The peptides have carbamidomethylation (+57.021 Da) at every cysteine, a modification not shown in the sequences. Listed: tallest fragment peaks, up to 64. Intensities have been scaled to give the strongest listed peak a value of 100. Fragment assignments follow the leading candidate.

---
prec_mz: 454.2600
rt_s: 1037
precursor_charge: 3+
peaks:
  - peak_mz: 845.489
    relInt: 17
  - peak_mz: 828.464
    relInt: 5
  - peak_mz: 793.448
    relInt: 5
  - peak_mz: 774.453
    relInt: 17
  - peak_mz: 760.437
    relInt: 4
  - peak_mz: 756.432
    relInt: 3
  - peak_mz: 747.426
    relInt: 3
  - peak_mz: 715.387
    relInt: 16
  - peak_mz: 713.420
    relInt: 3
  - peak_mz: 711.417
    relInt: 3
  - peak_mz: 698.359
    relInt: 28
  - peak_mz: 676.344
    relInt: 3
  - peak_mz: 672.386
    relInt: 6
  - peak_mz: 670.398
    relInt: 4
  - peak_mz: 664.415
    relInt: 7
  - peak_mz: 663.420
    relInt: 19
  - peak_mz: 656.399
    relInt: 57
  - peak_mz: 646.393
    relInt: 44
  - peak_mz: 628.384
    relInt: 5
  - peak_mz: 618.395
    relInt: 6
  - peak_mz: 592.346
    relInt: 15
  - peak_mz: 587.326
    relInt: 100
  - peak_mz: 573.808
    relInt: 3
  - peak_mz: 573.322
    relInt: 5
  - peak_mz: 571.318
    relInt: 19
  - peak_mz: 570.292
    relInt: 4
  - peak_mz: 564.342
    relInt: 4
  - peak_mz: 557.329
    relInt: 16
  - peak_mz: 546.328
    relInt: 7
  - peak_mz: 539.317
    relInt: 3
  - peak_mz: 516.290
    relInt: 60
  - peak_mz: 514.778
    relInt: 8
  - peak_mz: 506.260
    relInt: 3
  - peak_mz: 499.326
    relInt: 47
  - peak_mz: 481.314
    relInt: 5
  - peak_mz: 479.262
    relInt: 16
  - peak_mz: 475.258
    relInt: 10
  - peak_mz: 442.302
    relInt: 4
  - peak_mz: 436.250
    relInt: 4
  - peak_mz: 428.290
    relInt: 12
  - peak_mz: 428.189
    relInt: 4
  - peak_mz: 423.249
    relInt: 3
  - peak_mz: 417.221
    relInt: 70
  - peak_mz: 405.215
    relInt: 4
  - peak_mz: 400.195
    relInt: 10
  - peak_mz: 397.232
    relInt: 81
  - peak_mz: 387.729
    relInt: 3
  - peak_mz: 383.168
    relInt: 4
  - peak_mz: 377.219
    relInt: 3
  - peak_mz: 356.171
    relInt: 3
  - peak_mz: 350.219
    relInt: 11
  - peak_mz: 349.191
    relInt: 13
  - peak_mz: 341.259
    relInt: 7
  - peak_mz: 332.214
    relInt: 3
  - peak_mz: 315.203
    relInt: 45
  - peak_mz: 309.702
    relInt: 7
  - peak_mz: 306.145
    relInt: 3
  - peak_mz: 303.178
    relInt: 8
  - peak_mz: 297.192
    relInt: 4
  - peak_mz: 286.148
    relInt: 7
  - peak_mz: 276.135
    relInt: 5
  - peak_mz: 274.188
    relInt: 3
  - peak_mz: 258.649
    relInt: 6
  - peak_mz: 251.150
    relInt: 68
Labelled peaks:
303.18,y2+ +QR
417.22,y3+ +N
516.29,y4+ +V
258.65,y4++
587.33,y5+ +A
715.39,y6+ +Q
341.26,b3+ +KLV
442.30,b4+ +T
499.33,b5+ +G
646.39,b6+ +F
774.45,b7+ +Q
387.73,b7++
845.49,b8+ +A
423.25,b8++
286.15,y2-NH3+
400.20,y3-NH3+
698.36,y6-NH3+
481.31,b5-H2O+
628.38,b6-H2O+
828.46,b8-NH3+
618.40,a6+
276.14,internal FQ
306.15,internal TGF
405.22,internal VTGF
Candidate: KLVTGFQAVNQR (99%)
Modified residues: none
Elemental formula: C60H101N19O17
Precursor error: -3.0 ppm
Intensity explained: 49%
Source protein: 3-hydroxyacyl-CoA dehydrogenase (MXAN_5136, Q1D233)
Residues: 554-565
Organism: Myxococcus xanthus
Stretches of unproven order: K1-V3, Q11-R12
Likely interfering peptide: LHVEIPAK (2+, m/z 453.77): b2+ 251.15, y3+ 315.20, b3+ 350.22, y4+ 428.29, b4+ 479.26, y5+ 557.33, b5+ 592.35, y6+ 656.40, b7+ 760.44

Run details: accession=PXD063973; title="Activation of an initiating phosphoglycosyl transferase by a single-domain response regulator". Taxonomy: Myxococcus xanthus DK 1622. The sample: strain: DK1622 background; material: cells. The digesting enzyme was trypsin. Fragmentation by HCD; spectra measured on Orbitrap Exploris 480.